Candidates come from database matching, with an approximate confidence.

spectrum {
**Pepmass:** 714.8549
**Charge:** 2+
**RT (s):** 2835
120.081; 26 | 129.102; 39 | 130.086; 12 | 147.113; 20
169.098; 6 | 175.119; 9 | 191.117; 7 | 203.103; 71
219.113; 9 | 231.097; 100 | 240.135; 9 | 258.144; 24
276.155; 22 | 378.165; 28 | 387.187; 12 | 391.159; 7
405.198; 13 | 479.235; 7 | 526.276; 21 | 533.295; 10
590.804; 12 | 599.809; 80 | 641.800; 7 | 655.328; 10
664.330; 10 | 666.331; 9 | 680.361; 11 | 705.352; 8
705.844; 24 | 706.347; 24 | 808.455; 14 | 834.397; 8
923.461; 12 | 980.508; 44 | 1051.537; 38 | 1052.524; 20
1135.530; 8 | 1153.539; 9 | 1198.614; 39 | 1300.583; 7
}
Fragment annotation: y1 +K (147.113) | y2 +E (276.155) | y3 +E (405.198) | y4 +K (533.295) | y5 +F (680.361) | y6 +K (808.455) | y8 +GD (980.508) | y9 +A (1051.537) | y9++ (526.276) | y10 +F (1198.614) | y10++ (599.809) | y11++ +E (664.330) | b2 +TE (231.097) | b3 +F (378.165) | b10 (1153.539) | b11++ +E (641.800) | y1-H2O (129.102) | y1-NH3 (130.086) | y2-H2O (258.144) | y3-H2O (387.187) | y10-H2O++ (590.804) | y11-H2O++ (655.328) | b10-H2O (1135.530) | a2 (203.103) | parent-H2O++ (705.844) | parent-NH3++ (706.347) | FA-CO internal (191.117) | FA internal (219.113) | FAGD internal (391.159) | immonium F (120.081)
Best hit: TEFAGDKFKEEK - near certain
Monoisotopic mass: 1427.6933 Da | From protein: Mitochondrial import inner membrane translocase subunit TIM44 (TIMM44, O43615) | Species: Homo sapiens | Observed mass: 1427.695 Da | Order not shown by the fragments: G5-D6

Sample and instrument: Species in the dataset: Homo sapiens and Mus musculus. Proteins were cut into peptides with trypsin. Acquisition was done on Q Exactive.